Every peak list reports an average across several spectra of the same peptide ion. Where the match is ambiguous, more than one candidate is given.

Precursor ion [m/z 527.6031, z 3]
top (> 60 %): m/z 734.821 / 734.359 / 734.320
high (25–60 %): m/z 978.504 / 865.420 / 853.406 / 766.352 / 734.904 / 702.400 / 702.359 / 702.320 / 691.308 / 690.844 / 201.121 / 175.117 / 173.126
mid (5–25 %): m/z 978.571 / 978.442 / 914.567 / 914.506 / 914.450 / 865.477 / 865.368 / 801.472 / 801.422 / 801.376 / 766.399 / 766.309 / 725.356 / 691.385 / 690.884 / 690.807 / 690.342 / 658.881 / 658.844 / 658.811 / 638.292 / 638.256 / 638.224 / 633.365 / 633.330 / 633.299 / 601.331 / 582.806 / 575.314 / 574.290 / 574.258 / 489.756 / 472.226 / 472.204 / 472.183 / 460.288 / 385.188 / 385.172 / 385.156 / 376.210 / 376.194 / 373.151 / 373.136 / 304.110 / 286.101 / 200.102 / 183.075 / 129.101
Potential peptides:
- ISDTSVIVKM[+15.9949]DNSR	99%
PTMs: oxidation on M10
Theoretical neutral mass: 1579.7876 Da
Intensity explained: 41%
Stretches of unproven order: S5-V6, M10-D11, N12-S13
Matched peaks: y1 175.117, y3 376.194, y5 638.256, y6 766.352, y7 865.420, y8 978.504, y8++ 489.756, y10++ 582.806, y11++ 633.330, y12++ 690.844, y13++ 734.359, b2 201.121, y5-CH4SO 574.258, y6-CH4SO 702.359, y7-CH4SO 801.422, y8-CH4SO 914.506, y10-NH3++ 574.290, y11-CH4SO++ 601.331, y12-CH4SO++ 658.844, y13-H2O++ 725.356, a2 173.126, int(SDT-H2O) 286.101, int(SDT) 304.110

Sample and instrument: The sample was obtained from Homo sapiens. Fragmentation method: HCD.